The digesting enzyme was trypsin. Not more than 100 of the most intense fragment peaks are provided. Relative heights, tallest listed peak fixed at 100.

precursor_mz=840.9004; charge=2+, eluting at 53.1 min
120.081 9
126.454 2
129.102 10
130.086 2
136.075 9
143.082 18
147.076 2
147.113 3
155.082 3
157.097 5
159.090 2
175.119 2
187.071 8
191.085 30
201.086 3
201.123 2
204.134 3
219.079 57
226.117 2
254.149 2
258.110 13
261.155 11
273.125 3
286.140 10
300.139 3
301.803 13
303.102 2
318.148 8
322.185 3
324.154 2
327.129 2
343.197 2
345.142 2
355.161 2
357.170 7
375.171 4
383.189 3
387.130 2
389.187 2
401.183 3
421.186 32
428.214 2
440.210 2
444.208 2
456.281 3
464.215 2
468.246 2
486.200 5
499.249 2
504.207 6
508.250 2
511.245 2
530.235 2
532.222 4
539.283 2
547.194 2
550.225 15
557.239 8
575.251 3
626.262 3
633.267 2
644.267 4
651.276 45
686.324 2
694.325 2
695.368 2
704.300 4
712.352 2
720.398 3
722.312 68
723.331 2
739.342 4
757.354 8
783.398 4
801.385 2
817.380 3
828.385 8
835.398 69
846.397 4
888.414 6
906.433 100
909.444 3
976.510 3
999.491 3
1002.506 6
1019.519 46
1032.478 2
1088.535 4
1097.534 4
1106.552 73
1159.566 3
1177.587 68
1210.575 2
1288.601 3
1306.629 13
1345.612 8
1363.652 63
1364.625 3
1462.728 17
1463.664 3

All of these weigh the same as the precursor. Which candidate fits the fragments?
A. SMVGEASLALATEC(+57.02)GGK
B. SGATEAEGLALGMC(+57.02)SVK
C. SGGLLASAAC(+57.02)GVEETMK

The answer is A, SMVGEASLALATEC(+57.02)GGK. Looking at matched b and y ions, we get 21 for A, 1 for B and 3 for C.

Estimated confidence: very high, 99%
Peak labels:
129.102 y(1)-H2O
130.086 y(1)-NH3
147.113 y(1)
157.097 internal-VG
187.071 internal-GE
191.085 a(2)
201.086 internal-EA
201.123 internal-SL
204.134 y(2)
219.079 b(2)
258.110 internal-GEA
261.155 y(3)
286.140 internal-VGE
300.139 b(3)-H2O
318.148 b(3)
343.197 internal-ASLA
345.142 internal-GEAS
375.171 b(4)
421.186 y(4)
486.200 b(5)-H2O
504.207 b(5)
532.222 y(5)-H2O
550.225 y(5)
557.239 b(6)-H2O
575.251 b(6)
633.267 y(6)-H2O
644.267 b(7)-H2O
651.276 y(6)
704.300 y(7)-H2O
722.312 y(7)
757.354 b(8)-H2O
817.380 y(8)-H2O
828.385 b(9)-H2O
835.398 y(8)
846.397 b(9)
906.433 y(9)
1019.519 y(10)
1088.535 y(11)-H2O
1106.552 y(11)
1159.566 y(12)-H2O
1177.587 y(12)
1306.629 y(13)
1363.652 y(14)
1462.728 y(15)